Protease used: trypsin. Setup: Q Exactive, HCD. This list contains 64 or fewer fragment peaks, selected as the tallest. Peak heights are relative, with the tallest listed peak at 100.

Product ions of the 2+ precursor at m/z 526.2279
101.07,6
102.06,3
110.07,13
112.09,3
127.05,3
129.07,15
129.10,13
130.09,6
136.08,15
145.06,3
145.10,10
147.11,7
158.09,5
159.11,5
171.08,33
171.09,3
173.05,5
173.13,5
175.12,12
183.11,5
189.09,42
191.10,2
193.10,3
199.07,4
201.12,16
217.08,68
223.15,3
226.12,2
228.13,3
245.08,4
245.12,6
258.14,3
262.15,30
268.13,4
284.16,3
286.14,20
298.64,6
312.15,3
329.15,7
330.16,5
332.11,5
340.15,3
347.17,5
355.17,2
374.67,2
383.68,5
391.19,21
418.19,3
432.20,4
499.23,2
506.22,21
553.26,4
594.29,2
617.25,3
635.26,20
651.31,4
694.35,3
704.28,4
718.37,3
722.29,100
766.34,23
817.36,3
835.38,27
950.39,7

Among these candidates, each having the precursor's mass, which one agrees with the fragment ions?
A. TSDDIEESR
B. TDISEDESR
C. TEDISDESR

B, that is, TDISEDESR.

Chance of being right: 0.99
Peak identities: 102.06 -> immonium E, 112.09 -> immonium R-NH3, 158.09 -> y1-NH3, 173.13 -> IS-CO internal, 175.12 -> y1, 183.11 -> IS-H2O internal, 189.09 -> a2, 199.07 -> b2-H2O, 201.12 -> IS internal, 217.08 -> b2, 245.08 -> ED internal, 245.12 -> y2-NH3, 262.15 -> y2, 312.15 -> b3-H2O, 330.16 -> b3, 332.11 -> SED internal, 391.19 -> y3, 418.19 -> y7++, 506.22 -> y4, 617.25 -> y5-H2O, 635.26 -> y5, 704.28 -> y6-H2O, 722.29 -> y6, 835.38 -> y7, 950.39 -> y8